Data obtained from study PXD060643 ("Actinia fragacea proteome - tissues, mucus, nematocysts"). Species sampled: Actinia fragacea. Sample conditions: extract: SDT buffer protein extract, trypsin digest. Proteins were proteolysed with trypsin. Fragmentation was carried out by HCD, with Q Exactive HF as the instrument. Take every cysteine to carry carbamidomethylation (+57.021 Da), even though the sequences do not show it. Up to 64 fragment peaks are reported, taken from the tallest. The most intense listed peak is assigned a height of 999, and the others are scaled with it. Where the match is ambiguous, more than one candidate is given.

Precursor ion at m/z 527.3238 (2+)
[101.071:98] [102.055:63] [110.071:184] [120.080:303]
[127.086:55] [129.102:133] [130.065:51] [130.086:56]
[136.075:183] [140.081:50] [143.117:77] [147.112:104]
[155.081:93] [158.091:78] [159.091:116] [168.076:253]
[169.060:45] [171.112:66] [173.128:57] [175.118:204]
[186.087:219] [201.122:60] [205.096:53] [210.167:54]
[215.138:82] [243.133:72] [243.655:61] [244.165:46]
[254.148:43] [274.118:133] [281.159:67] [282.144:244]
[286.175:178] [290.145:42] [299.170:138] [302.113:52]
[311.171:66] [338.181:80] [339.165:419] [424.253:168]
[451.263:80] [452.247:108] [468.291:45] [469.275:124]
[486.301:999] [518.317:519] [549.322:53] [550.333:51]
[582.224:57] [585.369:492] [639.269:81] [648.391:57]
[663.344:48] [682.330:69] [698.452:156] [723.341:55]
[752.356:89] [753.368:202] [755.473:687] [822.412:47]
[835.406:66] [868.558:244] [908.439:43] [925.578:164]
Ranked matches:
#1 QGLGLVPTLR [0.99]
Elemental formula: C47H84N14O13
Calculated mass: 1052.6342 Da
Precursor mass error: -1.1 ppm
Share of listed intensity explained: 63%
Protein match: Uncharacterized protein ZK1073.1-like (LOC116302426, A0A6P8IKT5)
Position in protein: 303-312
Neutral mass: 1052.633 Da
Specificity: one end was not made by the enzyme
Residues whose order the peaks leave open: P7-L9
Explained peaks:
486.301,y4
755.473,y7
518.317,precursor-H2O++
585.369,y5
339.165,b4-NH3
168.076,b2-H2O
282.144,b3-NH3
868.558,y8
186.087,b2
175.118,y1
925.578,y9
698.452,y6
299.170,b3
469.275,b5
452.247,b5-NH3
101.071,a1
215.138,internal TL
451.263,b5-H2O
338.181,b4-H2O
158.091,a2
143.117,internal GL-CO
281.159,b3-H2O
171.112,internal GL
550.333,b6-H2O
468.291,y4-H2O
169.060,b2-NH3